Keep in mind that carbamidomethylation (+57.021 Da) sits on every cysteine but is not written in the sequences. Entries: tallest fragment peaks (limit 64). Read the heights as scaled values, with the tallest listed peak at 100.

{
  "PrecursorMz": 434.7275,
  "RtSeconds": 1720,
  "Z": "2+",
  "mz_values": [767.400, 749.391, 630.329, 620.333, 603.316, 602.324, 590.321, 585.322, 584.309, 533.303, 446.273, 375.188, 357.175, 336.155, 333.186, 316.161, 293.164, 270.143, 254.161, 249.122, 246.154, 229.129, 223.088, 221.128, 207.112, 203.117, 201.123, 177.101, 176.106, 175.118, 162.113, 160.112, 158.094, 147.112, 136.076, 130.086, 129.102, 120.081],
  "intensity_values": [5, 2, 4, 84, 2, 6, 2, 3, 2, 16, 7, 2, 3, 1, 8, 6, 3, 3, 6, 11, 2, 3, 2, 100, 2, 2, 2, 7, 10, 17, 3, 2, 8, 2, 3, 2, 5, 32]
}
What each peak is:
| m/z | ion |
|---|---|
| 120.081 | imm(F) |
| 158.094 | y1-NH3 |
| 175.118 | y1 |
| 201.123 | SL internal |
| 221.128 | a2 |
| 229.129 | y2-NH3 |
| 246.154 | y2 |
| 249.122 | b2 |
| 316.161 | y3-NH3 |
| 333.186 | y3 |
| 336.155 | b3 |
| 375.188 | SSLS internal |
| 446.273 | y4 |
| 533.303 | y5 |
| 602.324 | y6-H2O |
| 620.333 | y6 |
| 749.391 | y7-H2O |
| 767.400 | y7 |
Plausible peptides: {"TFSSLSAR": "99%"}
Modified residues: none | Intensity explained: 82% | Bonds covered: 7 of 7 | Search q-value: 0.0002 | From protein: Cilia- and flagella-associated protein 300 (Cfap300, Q8CC70) | Organism: Mus musculus | Residues whose order the peaks leave open: none

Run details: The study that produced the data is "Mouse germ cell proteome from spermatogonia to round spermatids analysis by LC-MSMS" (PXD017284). The material is from Mus musculus. Experimental condition: material: male germ cells; fraction: fraction 4. Protein cleavage by trypsin. Mass spectrometer Q Exactive HF, fragmentation HCD.